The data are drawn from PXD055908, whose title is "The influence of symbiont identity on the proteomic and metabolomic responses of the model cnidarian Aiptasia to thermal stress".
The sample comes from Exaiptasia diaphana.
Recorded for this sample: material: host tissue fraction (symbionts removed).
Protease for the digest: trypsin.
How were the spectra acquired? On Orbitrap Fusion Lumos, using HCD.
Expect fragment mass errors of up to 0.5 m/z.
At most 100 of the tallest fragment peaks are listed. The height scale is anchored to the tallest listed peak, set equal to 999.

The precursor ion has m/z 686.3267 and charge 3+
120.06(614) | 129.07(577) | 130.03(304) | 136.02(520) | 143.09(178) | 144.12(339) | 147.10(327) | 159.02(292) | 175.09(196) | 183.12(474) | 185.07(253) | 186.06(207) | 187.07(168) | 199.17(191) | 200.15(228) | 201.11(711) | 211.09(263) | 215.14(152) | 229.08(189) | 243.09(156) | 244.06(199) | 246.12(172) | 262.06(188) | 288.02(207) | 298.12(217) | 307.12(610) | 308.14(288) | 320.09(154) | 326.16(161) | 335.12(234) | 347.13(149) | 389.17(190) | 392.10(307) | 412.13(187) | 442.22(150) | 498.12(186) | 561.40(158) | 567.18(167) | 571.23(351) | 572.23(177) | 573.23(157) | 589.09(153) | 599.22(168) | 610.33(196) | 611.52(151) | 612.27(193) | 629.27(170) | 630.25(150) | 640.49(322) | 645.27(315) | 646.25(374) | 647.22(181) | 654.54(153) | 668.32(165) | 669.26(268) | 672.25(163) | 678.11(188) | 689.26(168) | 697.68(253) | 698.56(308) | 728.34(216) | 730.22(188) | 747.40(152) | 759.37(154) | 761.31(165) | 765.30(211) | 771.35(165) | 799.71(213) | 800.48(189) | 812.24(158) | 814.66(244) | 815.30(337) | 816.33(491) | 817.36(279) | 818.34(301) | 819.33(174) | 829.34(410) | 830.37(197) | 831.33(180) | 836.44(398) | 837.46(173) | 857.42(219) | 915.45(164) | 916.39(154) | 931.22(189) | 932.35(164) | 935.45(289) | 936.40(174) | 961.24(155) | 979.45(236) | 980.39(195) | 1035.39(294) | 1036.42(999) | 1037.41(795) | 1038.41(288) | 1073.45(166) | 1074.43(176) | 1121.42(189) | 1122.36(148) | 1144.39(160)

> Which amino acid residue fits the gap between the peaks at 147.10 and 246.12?
A residue mass of 99.07, that of valine (V), matches the observed gap of 99.02.

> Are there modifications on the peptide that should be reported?
Yes, the peptide bears carbamidomethylation on H13.

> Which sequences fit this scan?
EVDDGFDGTWVAH[+57.0215]PDLVK
Confidence: probable, 85%

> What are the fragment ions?
147.10: y1 | 246.12: y2 | 571.23: y5 | 765.30: y6 | 836.44: y7 | 935.45: y8 | 1121.42: y9 | 561.40: y9(2+) | 640.49: y11(2+) | 771.35: y13(2+) | 857.42: y15(2+) | 229.08: b2 | 129.07: y1-H2O | 747.40: y6-H2O | 211.09: b2-H2O | 326.16: b3-H2O | 498.12: b5-H2O | 645.27: b6-H2O | 201.11: a2 | 120.06: immonium F | 159.02: immonium W | 572.23: y5+i | 837.46: y7+i

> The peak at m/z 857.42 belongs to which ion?
m/z 857.42 = y15(2+); the last 15 residues (DGFDGTWVAHPDLVK), charge 2+.

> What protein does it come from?
Malate synthase (A0A913XKK7), residues 353 to 370.

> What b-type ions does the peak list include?
b2.

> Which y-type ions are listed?
y1, y2, y5, y6, y7, y8, y9, y11, y13 and y15.